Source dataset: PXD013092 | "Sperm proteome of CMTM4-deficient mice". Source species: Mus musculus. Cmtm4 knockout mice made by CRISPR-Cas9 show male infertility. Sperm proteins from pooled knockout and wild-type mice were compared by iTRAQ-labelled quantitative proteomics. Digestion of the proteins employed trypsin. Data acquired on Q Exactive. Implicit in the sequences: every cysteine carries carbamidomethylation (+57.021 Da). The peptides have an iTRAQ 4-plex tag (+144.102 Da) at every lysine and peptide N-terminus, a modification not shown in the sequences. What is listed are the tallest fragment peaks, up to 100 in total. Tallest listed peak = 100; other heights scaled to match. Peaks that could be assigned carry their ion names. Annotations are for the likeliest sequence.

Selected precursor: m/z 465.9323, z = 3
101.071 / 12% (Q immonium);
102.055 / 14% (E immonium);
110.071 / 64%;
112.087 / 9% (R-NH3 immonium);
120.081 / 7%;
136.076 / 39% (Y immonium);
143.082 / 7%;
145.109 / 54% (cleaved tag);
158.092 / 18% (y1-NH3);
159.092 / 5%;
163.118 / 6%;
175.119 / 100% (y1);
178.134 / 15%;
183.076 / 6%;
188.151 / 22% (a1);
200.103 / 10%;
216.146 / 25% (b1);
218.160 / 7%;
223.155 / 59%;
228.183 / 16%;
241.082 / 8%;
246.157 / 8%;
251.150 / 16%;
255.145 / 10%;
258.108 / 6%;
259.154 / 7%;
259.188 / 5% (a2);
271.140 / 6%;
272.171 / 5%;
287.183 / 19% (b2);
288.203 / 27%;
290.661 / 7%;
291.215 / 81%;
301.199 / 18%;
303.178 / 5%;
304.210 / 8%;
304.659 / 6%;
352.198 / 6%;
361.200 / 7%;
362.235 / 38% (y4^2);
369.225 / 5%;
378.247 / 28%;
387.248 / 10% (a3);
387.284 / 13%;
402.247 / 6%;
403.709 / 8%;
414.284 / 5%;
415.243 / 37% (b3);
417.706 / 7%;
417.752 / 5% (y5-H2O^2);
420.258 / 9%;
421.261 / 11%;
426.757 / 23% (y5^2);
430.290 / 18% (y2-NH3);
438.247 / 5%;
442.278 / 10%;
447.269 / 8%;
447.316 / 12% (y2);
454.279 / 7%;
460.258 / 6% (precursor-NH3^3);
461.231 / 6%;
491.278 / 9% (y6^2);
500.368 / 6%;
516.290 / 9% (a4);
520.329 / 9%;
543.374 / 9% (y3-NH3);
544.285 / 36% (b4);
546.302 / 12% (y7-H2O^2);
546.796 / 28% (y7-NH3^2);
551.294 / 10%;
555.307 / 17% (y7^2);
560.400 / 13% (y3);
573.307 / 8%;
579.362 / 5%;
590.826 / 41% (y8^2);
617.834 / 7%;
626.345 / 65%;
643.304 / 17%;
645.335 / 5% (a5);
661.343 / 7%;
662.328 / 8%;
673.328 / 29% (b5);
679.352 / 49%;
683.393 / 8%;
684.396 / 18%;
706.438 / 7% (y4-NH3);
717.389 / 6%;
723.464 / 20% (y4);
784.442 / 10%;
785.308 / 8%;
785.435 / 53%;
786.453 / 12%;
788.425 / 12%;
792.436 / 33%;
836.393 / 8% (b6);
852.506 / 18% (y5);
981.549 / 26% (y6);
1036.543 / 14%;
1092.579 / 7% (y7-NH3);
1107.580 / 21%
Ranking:
* AAQEEYIKR, probability 99%
PTMs: only the fixed ones
Elemental formula: C56[13C]6H102N16[15N]2O18
Monoisotopic mass: 1394.7761 Da
Precursor mass error: -0.8 ppm
Share of listed intensity explained: 45%
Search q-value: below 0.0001
Precursor neutral mass: 1394.775 Da